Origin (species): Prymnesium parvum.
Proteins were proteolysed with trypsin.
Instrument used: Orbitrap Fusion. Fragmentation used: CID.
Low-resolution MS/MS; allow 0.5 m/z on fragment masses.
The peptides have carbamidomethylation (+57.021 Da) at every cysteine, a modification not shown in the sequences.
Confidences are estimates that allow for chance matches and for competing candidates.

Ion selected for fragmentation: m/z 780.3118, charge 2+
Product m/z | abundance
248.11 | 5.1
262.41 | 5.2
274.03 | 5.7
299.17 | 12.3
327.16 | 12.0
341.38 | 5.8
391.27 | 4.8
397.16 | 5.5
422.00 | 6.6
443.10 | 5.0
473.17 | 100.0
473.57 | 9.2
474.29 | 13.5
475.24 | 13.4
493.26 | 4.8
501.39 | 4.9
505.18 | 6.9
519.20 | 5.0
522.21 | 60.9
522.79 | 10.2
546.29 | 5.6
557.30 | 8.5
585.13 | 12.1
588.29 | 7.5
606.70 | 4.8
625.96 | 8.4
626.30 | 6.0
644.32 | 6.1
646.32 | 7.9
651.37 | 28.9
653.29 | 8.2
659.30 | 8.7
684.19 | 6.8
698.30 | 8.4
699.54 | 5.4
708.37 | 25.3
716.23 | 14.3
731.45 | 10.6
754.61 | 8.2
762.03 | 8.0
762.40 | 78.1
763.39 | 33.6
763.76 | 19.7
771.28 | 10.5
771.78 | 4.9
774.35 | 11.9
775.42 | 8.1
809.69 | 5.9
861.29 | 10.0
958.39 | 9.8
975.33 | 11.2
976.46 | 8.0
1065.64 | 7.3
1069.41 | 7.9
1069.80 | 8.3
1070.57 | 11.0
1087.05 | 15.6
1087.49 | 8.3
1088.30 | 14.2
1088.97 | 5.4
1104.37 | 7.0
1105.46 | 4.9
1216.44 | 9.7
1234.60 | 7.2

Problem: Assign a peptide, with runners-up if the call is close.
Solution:
  YYEENSDGEPSNR, very high, 99%

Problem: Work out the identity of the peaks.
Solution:
473.17 y4
299.17 a2
585.13 b4
327.16 b2
774.35 y7
975.33 y9
771.28 precursor-H2O++
861.29 y8
958.39 b8 or y9-NH3
1216.44 y11-NH3
659.30 y6
1087.49 b9 or y10-NH3
976.46 y9 M+1
1069.41 b9-H2O
1104.37 y10
1105.46 y10 M+1

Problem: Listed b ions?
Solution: b2 and b4.

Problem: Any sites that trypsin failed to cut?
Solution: Missed cleavages: none.